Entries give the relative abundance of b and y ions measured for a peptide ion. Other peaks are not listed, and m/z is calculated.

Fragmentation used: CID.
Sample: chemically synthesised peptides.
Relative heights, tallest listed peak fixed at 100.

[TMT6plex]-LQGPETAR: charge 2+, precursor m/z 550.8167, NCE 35
	175.119 | 23 [y1]
	246.156 | 5 [y2]
	315.664 | 23 [y6^2]
	343.254 | 44 [b1]
	347.204 | 57 [y3]
	471.313 | 52 [b2]
	476.246 | 4 [y4]
	528.334 | 100 [b3]
	573.299 | 18 [y5]
	625.387 | 2 [b4]
	630.321 | 49 [y6]
	754.430 | 95 [b5]
	758.379 | 54 [y7]
	855.477 | 33 [b6]
	926.514 | 47 [b7]

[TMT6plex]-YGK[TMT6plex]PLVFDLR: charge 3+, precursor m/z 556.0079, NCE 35
	175.119 | 2 [y1]
	288.203 | 24 [y2]
	393.234 | 1 [b1]
	404.260 | 6 [b3^2]
	509.328 | 4 [b5^2]
	558.863 | 2 [b6^2]
	632.397 | 3 [b7^2]
	637.395 | 2 [y9^2]
	689.910 | 100 [b8^2]
	746.452 | 3 [b9^2]
	859.504 | 2 [y7]

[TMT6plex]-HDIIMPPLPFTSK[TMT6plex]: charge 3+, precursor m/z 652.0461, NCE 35
	354.716 | 3 [b4^2]
	376.276 | 4 [y1]
	404.742 | 33 [y5^2]
	420.236 | 5 [b5^2]
	463.308 | 8 [y2]
	468.762 | 7 [b6^2]
	517.289 | 4 [b7^2]
	558.337 | 100 [y8^2]
	564.355 | 12 [y3]
	573.831 | 23 [b8^2]
	595.340 | 2 [b3]
	622.357 | 3 [b9^2]
	623.857 | 5 [y9^2]
	695.891 | 6 [b10^2]
	708.424 | 7 [b4]
	711.424 | 3 [y4]
	746.415 | 5 [b11^2]
	789.931 | 4 [b12^2]
	808.477 | 28 [y5]
	839.465 | 54 [b5]
	1018.613 | 3 [y7]
	1115.666 | 3 [y8]
	1146.654 | 17 [b8]

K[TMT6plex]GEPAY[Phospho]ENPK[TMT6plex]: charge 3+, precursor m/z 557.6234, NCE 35
	237.168 | 13 [y2^2]
	272.668 | 2 [b3^2]
	294.189 | 5 [y3^2]
	321.195 | 1 [b4^2]
	356.713 | 7 [b5^2]
	358.711 | 6 [y4^2]
	376.276 | 23 [y1]
	415.287 | 4 [b2]
	473.328 | 100 [y2]
	478.228 | 32 [b6^2]
	480.225 | 9 [y5^2]
	515.744 | 8 [y6^2]
	542.749 | 58 [b7^2]
	544.329 | 36 [b3]
	564.270 | 10 [y7^2]
	587.371 | 17 [y3]
	599.771 | 64 [b8^2]
	628.792 | 3 [y8^2]
	641.382 | 3 [b4]
	648.297 | 4 [b9^2]
	657.302 | 3 [y9^2]
	712.419 | 7 [b5]
	716.414 | 20 [y4]
	955.449 | 4 [b6]
	959.444 | 4 [y5]
	1030.481 | 1 [y6]
	1084.491 | 2 [b7]
	1198.534 | 1 [b8]

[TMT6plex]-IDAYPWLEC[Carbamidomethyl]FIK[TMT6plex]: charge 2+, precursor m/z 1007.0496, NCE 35
	343.254 | 6 [b1]
	376.276 | 14 [y1]
	458.281 | 50 [b2]
	489.360 | 6 [y2]
	529.318 | 36 [b3]
	636.428 | 5 [y3]
	661.362 | 2 [y8^2]
	692.382 | 63 [b4]
	789.434 | 3 [b5]
	796.459 | 17 [y4]
	925.501 | 14 [y5]
	975.514 | 9 [b6]
	1038.586 | 8 [y6]
	1088.598 | 8 [b7]
	1217.640 | 11 [b8]
	1224.665 | 6 [y7]
	1321.718 | 100 [y8]
	1377.671 | 3 [b9]
	1484.781 | 13 [y9]
	1524.740 | 4 [b10]
	1555.818 | 26 [y10]
	1637.823 | 8 [b11]
	1670.845 | 9 [y11]

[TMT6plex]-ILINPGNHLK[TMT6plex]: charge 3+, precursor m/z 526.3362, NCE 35
	313.713 | 36 [y3^2]
	343.254 | 9 [b1]
	370.734 | 13 [y4^2]
	376.276 | 100 [y1]
	399.245 | 2 [y5^2]
	447.772 | 81 [y6^2]
	456.338 | 17 [b2]
	489.360 | 87 [y2]
	504.793 | 4 [y7^2]
	544.824 | 46 [b8^2]
	561.335 | 2 [y8^2]
	569.422 | 24 [b3]
	601.366 | 21 [b9^2]
	617.877 | 5 [y9^2]
	626.419 | 29 [y3]
	683.465 | 93 [b4]
	740.462 | 10 [y4]
	780.518 | 4 [b5]
	797.483 | 6 [y5]
	837.540 | 14 [b6]
	894.536 | 4 [y6]
	951.582 | 31 [b7]

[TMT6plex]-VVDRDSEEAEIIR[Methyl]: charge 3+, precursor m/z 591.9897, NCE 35
	189.135 | 15 [y1]
	272.676 | 2 [y4^2]
	302.219 | 5 [y2]
	308.195 | 4 [y5^2]
	329.239 | 10 [b1]
	350.221 | 11 [b4^2]
	407.735 | 32 [b5^2]
	415.303 | 25 [y3]
	428.307 | 11 [b2]
	437.237 | 3 [y7^2]
	451.251 | 5 [b6^2]
	515.772 | 20 [b7^2]
	543.334 | 47 [b3]
	544.345 | 27 [y4]
	580.293 | 15 [b8^2]
	615.382 | 40 [y5]
	616.318 | 95 [y10^2]
	673.831 | 2 [y11^2]
	680.333 | 71 [b10^2]
	723.365 | 20 [y12^2]
	736.875 | 100 [b11^2]
	744.425 | 27 [y6]
	793.417 | 42 [b12^2]
	814.462 | 2 [b5]
	873.468 | 8 [y7]
	960.500 | 17 [y8]
	1030.537 | 2 [b7]
	1075.527 | 6 [y9]
	1359.659 | 4 [b10]
	1472.743 | 2 [b11]

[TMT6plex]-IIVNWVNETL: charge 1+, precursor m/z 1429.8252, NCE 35
	456.338 | 14 [b2]
	555.407 | 25 [b3]
	669.450 | 42 [b4]
	855.529 | 68 [b5]
	954.597 | 81 [b6]
	1068.640 | 34 [b7]
	1087.578 | 1 [y9]
	1197.683 | 100 [b8]
	1298.731 | 67 [b9]

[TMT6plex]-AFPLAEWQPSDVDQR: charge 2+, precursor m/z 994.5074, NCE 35
	301.207 | 21 [b1]
	303.178 | 62 [y2]
	418.204 | 3 [y3]
	448.276 | 70 [b2]
	517.273 | 41 [y4]
	545.328 | 8 [b3]
	630.286 | 9 [y10^2]
	632.300 | 5 [y5]
	658.413 | 28 [b4]
	719.332 | 4 [y6]
	729.450 | 30 [b5]
	770.873 | 2 [y13^2]
	816.385 | 90 [y7]
	844.407 | 4 [y14^2]
	858.492 | 65 [b6]
	944.443 | 12 [y8]
	1044.572 | 30 [b7]
	1130.522 | 51 [y9]
	1172.630 | 96 [b8]
	1259.565 | 23 [y10]
	1269.683 | 2 [b9]
	1330.602 | 24 [y11]
	1356.715 | 4 [b10]
	1443.686 | 5 [y12]
	1471.742 | 52 [b11]
	1540.739 | 98 [y13]
	1570.810 | 8 [b12]
	1685.837 | 100 [b13]
	1687.807 | 59 [y14]
	1813.896 | 8 [b14]

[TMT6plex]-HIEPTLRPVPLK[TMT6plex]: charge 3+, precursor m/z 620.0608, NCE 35
	293.710 | 7 [y3^2]
	353.708 | 3 [b4^2]
	367.229 | 34 [b1]
	376.276 | 25 [y1]
	404.232 | 1 [b5^2]
	460.774 | 3 [b6^2]
	469.821 | 7 [y6^2]
	480.313 | 22 [b2]
	489.360 | 4 [y2]
	526.363 | 7 [y7^2]
	538.824 | 50 [b7^2]
	576.887 | 3 [y8^2]
	586.413 | 81 [y3]
	587.351 | 24 [b8^2]
	609.356 | 81 [b3]
	625.413 | 68 [y9^2]
	636.885 | 3 [b9^2]
	685.481 | 6 [y4]
	689.935 | 40 [y10^2]
	706.409 | 1 [b4]
	741.953 | 9 [b11^2]
	746.477 | 100 [y11^2]
	782.534 | 66 [y5]
	807.456 | 6 [b5]
	920.540 | 7 [b6]
	938.635 | 4 [y6]
	1076.641 | 1 [b7]
	1249.819 | 6 [y9]
	1378.862 | 3 [y10]

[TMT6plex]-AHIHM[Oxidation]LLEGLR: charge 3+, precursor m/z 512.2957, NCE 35
	175.119 | 6 [y1]
	345.224 | 100 [y3]
	438.266 | 44 [b2]
	474.768 | 50 [b6^2]
	492.768 | 67 [y8^2]
	531.310 | 17 [b7^2]
	551.350 | 61 [b3]
	587.351 | 33 [y5]
	595.831 | 28 [b8^2]
	624.342 | 22 [b9^2]
	680.884 | 6 [b10^2]
	688.409 | 11 [b4]
	700.435 | 44 [y6]
	847.471 | 33 [y7]